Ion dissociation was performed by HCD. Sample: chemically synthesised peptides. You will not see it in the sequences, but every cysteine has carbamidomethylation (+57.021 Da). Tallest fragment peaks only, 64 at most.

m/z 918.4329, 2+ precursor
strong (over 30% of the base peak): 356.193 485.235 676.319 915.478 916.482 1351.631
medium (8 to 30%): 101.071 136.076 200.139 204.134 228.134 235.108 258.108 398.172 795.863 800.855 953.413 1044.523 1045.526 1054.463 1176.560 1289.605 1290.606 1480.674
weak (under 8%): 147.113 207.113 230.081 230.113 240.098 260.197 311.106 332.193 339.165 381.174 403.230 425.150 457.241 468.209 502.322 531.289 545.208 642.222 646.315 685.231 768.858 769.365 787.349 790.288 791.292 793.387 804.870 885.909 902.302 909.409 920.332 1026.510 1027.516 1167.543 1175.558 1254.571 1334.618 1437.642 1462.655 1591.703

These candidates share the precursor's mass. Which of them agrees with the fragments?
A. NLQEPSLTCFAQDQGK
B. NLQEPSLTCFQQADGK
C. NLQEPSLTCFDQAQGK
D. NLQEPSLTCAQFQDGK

C, namely NLQEPSLTCFDQAQGK.

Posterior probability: 0.99
What each peak is: 101.07 [imm Q]; 147.11 [y_1]; 200.14 [a_2]; 204.13 [y_2]; 228.13 [b_2]; 230.11 [internal QE-CO]; 240.10 [internal QE-H2O]; 258.11 [internal QE]; 332.19 [y_3]; 339.17 [b_3-NH3]; 356.19 [b_3]; 403.23 [y_4]; 457.24 [a_4]; 468.21 [b_4-NH3]; 485.24 [b_4]; 531.29 [y_5]; 646.32 [y_6]; 676.32 [y_12++]; 793.39 [y_7]; 795.86 [y_14-H2O++]; 804.87 [y_14++]; 953.41 [y_8]; 1054.46 [y_9]; 1167.54 [y_10]; 1254.57 [y_11]; 1351.63 [y_12]; 1462.66 [y_13-H2O]; 1480.67 [y_13]; 1591.70 [y_14-NH3]